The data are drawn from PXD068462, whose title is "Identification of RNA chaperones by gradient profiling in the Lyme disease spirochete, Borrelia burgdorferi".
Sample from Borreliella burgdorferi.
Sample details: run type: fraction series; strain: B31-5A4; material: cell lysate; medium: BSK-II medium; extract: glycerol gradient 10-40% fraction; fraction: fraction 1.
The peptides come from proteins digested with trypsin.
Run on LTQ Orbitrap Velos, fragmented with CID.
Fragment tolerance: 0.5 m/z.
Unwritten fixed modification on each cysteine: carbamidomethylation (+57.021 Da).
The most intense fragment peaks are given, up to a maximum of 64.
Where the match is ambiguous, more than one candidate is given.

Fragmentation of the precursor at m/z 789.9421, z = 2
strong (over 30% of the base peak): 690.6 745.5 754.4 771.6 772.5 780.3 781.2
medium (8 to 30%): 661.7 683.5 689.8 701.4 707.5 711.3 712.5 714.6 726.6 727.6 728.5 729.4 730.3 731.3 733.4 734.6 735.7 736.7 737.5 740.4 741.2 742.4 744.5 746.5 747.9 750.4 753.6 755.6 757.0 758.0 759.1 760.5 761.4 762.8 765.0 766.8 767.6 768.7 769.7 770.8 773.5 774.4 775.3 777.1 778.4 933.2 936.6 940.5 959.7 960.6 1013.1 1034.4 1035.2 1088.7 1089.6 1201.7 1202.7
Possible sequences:
1) SLFRLQTLELSSGK [0.98]
PTMs: none | Formula: C70H119N19O22 | Explained intensity: 18% | Backbone bonds with an ion: 5 of 13 | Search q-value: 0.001 | Protein: Phosphocarrier protein HPr (ptsH, O51507) | Protein positions: 46-59 | Neutral mass: 1577.870 Da | Order not fixed by the main ion series: S1-Q6, S11-K14
Assignments: 781.2: parent-H2O 2+ | 745.5: b6 | 728.5: b6-NH3 | 1088.7: b9 | 1201.7: b10 | 729.4: b6-NH3 isotope | 959.7: b8 | 1089.6: b9 isotope | 733.4: y7 | 1202.7: b10 isotope